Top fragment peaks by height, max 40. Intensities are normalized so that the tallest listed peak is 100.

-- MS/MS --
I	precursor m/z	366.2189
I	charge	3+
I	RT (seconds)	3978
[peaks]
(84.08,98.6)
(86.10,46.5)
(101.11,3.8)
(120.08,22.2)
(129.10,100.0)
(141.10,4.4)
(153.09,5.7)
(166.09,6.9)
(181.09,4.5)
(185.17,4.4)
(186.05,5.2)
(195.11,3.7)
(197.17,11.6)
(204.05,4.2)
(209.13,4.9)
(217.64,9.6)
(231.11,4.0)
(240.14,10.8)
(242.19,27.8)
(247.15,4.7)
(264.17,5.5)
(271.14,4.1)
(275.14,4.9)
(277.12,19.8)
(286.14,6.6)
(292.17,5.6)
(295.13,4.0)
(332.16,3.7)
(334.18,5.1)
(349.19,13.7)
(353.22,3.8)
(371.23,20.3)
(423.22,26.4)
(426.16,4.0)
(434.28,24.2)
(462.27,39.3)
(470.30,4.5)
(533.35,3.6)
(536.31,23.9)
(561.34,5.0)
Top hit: KYGIVLKEF
Posterior probability: 99%
Elemental formula: C54H85N11O13
Calculated monoisotopic mass: 1095.6328 Da
Precursor error: +1.9 ppm
Backbone bonds with an ion: 7 of 8
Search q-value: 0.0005
Protein: General transcription factor IIF subunit 1 (GTF2F1, P35269)
Residues: 83-91
Measured neutral mass: 1095.635 Da
Ion assignments: y1 at 166.09; y2 at 295.13; y3 at 423.22; y4 at 536.31; b2 at 292.17; b3 at 349.19; b4 at 462.27; b5 at 561.34; y2-H2O at 277.12; b2-NH3 at 275.14; b3-NH3 at 332.16; a1 at 101.11; a2 at 264.17; a4 at 434.28; a5 at 533.35; internal YGI at 334.18; internal LKE-H2O at 353.22; internal LKE at 371.23; internal VLKE at 470.30; immonium K-NH3 at 84.08; immonium L/I at 86.10; immonium F at 120.08

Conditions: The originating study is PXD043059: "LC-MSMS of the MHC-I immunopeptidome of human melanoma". Sample: Homo sapiens. Recorded for this sample: extract: MHC class I immunoprecipitated peptides. Prep note: protease digestion skipped. Instrument for these spectra: orbitrap.